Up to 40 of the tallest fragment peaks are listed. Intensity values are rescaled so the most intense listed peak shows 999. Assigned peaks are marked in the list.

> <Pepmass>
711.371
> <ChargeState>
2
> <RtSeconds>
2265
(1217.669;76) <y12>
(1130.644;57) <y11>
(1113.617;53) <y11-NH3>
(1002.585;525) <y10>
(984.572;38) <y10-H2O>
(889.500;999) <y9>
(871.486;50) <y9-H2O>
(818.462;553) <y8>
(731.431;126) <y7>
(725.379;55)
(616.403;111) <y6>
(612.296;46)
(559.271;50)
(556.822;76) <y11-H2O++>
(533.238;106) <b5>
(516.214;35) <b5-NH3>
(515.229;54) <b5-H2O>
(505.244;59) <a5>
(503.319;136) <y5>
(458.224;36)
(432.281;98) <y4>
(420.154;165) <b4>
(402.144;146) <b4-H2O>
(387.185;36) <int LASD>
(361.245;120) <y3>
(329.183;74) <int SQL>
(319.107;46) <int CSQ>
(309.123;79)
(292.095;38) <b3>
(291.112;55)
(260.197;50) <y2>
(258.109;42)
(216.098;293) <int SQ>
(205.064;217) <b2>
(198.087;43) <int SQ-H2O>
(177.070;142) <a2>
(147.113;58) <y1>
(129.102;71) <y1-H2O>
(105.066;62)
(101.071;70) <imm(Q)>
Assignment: TCSQLASDIAATLK
Confidence in the match: 0.99
Mods: none; Theoretical neutral mass: 1420.7232 Da; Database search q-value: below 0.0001; Neutral mass: 1420.727 Da

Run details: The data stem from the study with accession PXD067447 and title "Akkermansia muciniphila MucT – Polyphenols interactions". This one is from Akkermansia muciniphila ATCC BAA-835. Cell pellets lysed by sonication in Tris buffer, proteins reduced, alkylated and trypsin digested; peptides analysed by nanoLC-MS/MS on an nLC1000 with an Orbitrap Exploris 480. The proteins were cleaved with trypsin. Acquired on Orbitrap Exploris 480 with HCD.